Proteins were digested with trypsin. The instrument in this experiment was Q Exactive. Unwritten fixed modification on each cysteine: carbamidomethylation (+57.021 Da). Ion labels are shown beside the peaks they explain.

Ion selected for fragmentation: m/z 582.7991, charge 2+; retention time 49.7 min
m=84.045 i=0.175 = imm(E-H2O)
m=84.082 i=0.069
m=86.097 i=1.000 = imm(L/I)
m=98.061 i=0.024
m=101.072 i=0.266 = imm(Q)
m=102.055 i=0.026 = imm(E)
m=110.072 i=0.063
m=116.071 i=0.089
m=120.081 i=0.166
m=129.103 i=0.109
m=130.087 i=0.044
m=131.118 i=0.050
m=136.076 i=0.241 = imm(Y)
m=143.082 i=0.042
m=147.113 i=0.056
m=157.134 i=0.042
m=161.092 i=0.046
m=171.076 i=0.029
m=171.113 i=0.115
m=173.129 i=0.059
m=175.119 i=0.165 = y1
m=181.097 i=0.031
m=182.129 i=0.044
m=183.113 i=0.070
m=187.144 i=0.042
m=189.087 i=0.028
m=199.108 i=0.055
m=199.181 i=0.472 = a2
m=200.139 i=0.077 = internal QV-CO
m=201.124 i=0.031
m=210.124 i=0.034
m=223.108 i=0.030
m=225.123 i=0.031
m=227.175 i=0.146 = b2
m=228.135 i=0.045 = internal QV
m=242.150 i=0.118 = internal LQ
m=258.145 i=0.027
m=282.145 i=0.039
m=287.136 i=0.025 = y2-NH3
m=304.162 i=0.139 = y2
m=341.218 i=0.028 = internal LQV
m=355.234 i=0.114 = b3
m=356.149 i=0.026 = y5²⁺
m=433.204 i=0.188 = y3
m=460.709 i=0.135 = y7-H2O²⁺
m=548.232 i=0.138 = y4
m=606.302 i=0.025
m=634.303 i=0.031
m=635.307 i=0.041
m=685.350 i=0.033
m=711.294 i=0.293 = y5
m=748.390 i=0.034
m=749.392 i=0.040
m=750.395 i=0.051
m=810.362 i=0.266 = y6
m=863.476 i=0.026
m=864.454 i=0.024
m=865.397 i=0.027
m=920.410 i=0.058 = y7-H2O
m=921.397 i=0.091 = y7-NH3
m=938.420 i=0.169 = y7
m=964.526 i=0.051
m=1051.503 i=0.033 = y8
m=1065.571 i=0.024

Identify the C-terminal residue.
Arginine, i.e. R.

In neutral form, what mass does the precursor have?
With 1.00728 as the proton mass, (m/z − 1.00728) × 2 = 1163.584 Da.

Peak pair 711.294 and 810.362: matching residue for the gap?
The residue matching the gap of 99.068 is valine (V), residue mass 99.068.

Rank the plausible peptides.
ILQVYDEER
P(correct): 99%

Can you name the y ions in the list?
y1, y2, y3, y4, y5, y6, y7 and y8.